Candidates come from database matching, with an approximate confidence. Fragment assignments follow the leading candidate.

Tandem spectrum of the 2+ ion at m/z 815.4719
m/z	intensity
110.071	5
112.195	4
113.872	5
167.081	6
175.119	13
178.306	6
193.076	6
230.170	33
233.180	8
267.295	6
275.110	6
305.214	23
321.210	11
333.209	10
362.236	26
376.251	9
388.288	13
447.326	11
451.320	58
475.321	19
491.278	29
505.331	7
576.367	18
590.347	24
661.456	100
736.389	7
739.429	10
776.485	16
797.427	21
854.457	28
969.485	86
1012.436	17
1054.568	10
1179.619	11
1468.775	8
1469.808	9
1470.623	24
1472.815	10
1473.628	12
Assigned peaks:
661.456	y3
969.485	b6
451.320	y1
854.457	b5
362.236	b1
305.214	whole tag
475.321	b2
576.367	b3
776.485	y4
447.326	a2
1179.619	b8
739.429	b4
1054.568	y6
Top candidate: (tmtpro)-GITYDDPIK(tmtpro)
ID confidence: confident, 99%
Close rivals: none in contention
PTMs: a TMTpro tag on the N-terminus and a TMTpro tag on K9
Molecular formula: C62[13C]14H122N12[15N]4O22
Theoretical neutral mass: 1628.9271 Da
Precursor error: +1.3 ppm
Share of listed intensity explained: 57%
Bond coverage: 7 of 8
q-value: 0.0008
Measured neutral mass: 1628.929 Da
Residues whose order the peaks leave open: P7-I8

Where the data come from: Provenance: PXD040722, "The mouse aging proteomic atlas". Organism of origin: Mus musculus. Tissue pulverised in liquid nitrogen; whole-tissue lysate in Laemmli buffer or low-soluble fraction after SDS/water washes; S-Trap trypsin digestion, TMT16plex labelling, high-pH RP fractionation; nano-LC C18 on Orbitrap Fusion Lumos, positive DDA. Recorded for this sample: strain: C57BL/6J; genotype: wild type; mixed in run: ages 6, 15, 24 and 30 months. Protein cleavage by trypsin. The instrument was Orbitrap Fusion Lumos.